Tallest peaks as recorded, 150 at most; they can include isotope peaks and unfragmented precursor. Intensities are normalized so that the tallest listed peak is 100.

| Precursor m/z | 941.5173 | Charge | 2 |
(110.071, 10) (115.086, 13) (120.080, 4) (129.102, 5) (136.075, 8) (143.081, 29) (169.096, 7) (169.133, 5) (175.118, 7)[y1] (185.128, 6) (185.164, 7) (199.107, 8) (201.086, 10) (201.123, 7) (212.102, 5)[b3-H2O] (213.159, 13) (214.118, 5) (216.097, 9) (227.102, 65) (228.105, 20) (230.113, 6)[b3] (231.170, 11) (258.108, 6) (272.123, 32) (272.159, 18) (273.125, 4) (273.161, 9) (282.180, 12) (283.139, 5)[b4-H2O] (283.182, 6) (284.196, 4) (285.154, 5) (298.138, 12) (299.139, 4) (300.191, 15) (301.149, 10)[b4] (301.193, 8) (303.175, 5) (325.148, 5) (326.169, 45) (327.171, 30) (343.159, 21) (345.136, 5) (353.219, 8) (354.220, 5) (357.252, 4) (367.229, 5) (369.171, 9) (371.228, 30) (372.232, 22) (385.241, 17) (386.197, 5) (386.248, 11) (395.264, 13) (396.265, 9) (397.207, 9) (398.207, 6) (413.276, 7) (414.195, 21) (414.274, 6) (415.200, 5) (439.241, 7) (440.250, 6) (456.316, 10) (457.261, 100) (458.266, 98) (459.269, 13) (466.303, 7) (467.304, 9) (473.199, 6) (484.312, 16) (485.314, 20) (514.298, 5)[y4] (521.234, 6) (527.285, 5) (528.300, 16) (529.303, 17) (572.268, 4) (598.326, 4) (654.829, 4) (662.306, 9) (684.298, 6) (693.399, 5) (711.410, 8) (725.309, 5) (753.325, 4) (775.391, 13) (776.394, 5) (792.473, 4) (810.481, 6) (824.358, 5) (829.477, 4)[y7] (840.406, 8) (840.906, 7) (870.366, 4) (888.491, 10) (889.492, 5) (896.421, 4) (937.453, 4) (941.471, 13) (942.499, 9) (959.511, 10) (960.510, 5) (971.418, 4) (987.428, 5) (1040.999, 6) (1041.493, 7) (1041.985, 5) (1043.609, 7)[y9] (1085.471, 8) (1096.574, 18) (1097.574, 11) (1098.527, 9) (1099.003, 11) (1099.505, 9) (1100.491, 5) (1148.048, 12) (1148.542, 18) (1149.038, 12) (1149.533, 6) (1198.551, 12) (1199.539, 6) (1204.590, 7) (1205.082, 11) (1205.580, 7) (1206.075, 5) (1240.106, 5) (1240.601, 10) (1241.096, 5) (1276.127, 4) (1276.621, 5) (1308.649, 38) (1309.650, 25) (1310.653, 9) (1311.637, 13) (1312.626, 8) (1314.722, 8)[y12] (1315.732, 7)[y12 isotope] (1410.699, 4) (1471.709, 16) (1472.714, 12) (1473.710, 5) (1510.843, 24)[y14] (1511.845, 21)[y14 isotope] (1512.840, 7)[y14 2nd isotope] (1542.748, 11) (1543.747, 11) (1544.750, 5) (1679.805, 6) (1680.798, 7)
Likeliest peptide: ASAAAPVGDVTLTLTPELR
Estimated confidence: favoured
Measured neutral mass: 1881.020 Da

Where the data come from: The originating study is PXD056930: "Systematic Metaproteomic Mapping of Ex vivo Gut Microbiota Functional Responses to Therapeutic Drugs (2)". Sample conditions: organism: human gut metagenome; material: feces (ex vivo cultured gut microbiota). Protease: trypsin. MS instrument: Orbitrap Exploris 480 | fragmentation: HCD.